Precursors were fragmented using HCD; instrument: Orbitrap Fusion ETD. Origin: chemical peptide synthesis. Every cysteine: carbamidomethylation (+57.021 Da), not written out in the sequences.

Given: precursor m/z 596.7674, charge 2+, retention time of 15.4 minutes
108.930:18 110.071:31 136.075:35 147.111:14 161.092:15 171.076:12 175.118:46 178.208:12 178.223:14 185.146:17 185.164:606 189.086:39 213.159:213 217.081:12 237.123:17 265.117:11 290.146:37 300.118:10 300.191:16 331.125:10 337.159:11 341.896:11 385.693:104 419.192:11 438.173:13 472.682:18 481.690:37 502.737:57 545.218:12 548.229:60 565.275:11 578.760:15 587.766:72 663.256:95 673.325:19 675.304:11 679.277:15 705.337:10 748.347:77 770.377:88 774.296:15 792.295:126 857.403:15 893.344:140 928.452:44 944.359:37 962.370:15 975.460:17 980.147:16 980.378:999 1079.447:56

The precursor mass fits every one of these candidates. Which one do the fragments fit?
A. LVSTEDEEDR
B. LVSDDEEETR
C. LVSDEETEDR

Choice A (LVSTEDEEDR).

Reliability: secure, 99%
Assignments: 161.092 int(ST-28), 171.076 int(ST-18), 175.118 y1, 185.164 a2, 189.086 int(ST), 213.159 b2, 290.146 y2, 300.191 b3, 419.192 y3, 438.173 y7-18^2, 481.690 y8-18^2, 548.229 y4, 587.766 precursor-18^2, 663.256 y5, 774.296 y6-18, 792.295 y6, 893.344 y7, 962.370 y8-18, 980.378 y8, 1079.447 y9